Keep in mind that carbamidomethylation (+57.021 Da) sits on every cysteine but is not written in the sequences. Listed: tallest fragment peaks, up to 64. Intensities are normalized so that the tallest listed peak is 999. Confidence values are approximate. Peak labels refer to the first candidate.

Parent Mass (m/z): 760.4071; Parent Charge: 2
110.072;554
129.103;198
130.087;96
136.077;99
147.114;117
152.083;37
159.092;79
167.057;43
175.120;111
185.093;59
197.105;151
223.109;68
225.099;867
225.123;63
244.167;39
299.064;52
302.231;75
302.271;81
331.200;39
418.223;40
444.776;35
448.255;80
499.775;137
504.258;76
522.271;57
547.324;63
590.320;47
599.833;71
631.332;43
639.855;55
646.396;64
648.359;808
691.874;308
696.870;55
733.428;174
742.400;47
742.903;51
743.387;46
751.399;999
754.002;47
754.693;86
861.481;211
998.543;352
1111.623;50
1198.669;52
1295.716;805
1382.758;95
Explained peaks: 175.120 y1 +R, 448.255 y4 +SVS, 547.324 y5 +V, 646.396 y6 +V, 733.428 y7 +S, 861.481 y8 +Q, 998.543 y9 +H, 499.775 y9++, 1111.623 y10 +I, 1198.669 y11 +S, 599.833 y11++, 1295.716 y12 +P, 648.359 y12++, 1382.758 y13 +S, 691.874 y13++, 225.099 b2 +HS, 522.271 b5 +PSI, 639.855 y12-NH3++, 504.258 b5-H2O, 197.105 a2, 751.399 parent-H2O++, 185.093 internal-SP, 110.072 imm H
Assignment: HSPSIHQSVVSVSR
Probability: 99%
Theoretical neutral mass: 1518.7903 Da
Precursor error: +6.2 ppm
Matched intensity: 80%
Bond coverage: 11 of 13
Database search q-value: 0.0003
Protein: Glycogen debranching enzyme (AGL, A8BQB4)
Position in protein: 736-749
Species: Equus caballus

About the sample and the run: The sample was prepared from Equus caballus. Experimental condition: material: airway mucus from bronchoalveolar lavage fluid; extract: Alcian Blue precipitated mucus pellet, FASP tryptic digest. Protease for the digest: trypsin. Fragmentation was carried out by HCD, with Q Exactive HF as the instrument.